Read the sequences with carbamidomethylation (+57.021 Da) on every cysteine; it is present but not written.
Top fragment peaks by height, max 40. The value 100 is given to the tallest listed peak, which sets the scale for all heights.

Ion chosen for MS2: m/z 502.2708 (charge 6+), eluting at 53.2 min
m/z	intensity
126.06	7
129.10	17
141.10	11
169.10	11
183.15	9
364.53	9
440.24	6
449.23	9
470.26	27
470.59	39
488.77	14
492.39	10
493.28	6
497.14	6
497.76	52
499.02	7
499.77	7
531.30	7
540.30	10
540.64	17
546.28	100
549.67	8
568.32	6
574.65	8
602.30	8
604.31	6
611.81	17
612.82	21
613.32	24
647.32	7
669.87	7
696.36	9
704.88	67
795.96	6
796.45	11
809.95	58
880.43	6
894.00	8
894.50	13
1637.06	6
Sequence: DKEHRAPRPHLAPLPAMPPPPERRQD 0.90
Elemental formula: C131H210N44O36S; Precursor mass error: +4.5 ppm; Share of listed intensity explained: 77%; Organism: Trichoplusia ni; Observed mass: 3007.581 Da; Stretches of unproven order: D1-E3, H4-H10, L11-A12, P13-L14, P20-D26
Fragment matches: 546.28 -> y9(2+); 704.88 -> b12(2+); 809.95 -> b14(2+); 497.76 -> y8(2+); 470.59 -> b12(3+) iso1; 470.26 -> b12(3+); 613.32 -> b10(2+) iso1; 612.82 -> b10(2+); 540.64 -> b14(3+) iso1; 611.81 -> y10(2+); 894.50 -> b16(2+) iso1; 169.10 -> AP internal; 141.10 -> AP-CO internal; 540.30 -> b14(3+); 364.53 -> y9(3+); 449.23 -> y7(2+); 894.00 -> b16(2+); 647.32 -> y11(2+); 440.24 -> y23(6+); 604.31 -> b10-NH3(2+); 880.43 -> y7-NH3

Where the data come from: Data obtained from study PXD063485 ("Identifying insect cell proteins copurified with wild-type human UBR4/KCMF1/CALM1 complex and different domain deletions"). Taxon: Trichoplusia ni. Sample details: strain: High Five cells; material: purified recombinant human UBR4/KCMF1/CALM1 complex with copurified insect proteins; extract: HisTrap affinity and size-exclusion purification. Proteins were subjected to digestion with Asp-N. Mass spectrometer: Orbitrap Exploris 480. Fragmentation method: HCD.